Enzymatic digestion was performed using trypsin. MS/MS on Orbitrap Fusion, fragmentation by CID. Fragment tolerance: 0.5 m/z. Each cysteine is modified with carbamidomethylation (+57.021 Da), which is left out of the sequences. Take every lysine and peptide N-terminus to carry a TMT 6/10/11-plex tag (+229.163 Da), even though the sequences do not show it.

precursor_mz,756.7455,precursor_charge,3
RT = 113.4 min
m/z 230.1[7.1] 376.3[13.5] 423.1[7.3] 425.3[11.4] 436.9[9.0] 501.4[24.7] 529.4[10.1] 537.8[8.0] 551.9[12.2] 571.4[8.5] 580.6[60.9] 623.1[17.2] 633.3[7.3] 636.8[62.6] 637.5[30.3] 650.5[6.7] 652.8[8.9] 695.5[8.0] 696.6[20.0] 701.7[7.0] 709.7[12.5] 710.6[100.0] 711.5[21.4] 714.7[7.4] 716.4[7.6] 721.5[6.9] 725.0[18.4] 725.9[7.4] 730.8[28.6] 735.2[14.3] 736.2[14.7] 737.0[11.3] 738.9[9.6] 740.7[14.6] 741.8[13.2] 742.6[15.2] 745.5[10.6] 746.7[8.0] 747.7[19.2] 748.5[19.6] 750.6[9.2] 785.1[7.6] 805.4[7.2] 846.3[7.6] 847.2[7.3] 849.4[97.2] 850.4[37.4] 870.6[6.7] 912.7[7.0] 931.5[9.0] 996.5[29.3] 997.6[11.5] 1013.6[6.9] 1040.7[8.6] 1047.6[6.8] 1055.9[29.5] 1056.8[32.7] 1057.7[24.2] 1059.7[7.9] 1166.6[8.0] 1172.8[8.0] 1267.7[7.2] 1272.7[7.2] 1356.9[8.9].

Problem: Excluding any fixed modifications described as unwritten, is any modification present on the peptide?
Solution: Modifications to report: none.

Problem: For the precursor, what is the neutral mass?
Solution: Taking the proton mass 1.00728 off the m/z and then multiplying by 3 gives 2267.215 Da.

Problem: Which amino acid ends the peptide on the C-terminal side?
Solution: R, that is, arginine.

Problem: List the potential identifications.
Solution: KGPMETGLFPGSNATFR (99%)

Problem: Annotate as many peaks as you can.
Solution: 423.1 is y3 | 425.3 is y8++ | 436.9 is b4++ | 501.4 is b5++ | 551.9 is b6++ | 580.6 is b7++ | 636.8 is b8++ | 695.5 is y6 | 701.7 is b9-H2O++ | 710.6 is b9++ | 849.4 is y8 | 850.4 is y8 M+1 | 996.5 is y9 | 997.6 is y9 M+1 | 1047.6 is b16++ | 1166.6 is y11 | 1267.7 is y12 | 1272.7 is b8

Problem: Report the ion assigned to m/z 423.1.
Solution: m/z 423.1 represents y3, namely the last 3 residues (TFR), charge 1+.

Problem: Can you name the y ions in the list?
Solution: y3, y6, y8, y9, y11 and y12.

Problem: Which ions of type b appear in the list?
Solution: b4, b5, b6, b7, b8, b9 and b16.

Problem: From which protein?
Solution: tRNA N(3)-cytidine methyltransferase METTL8, mitochondrial (METTL8, Q9H825), residues 183 to 199.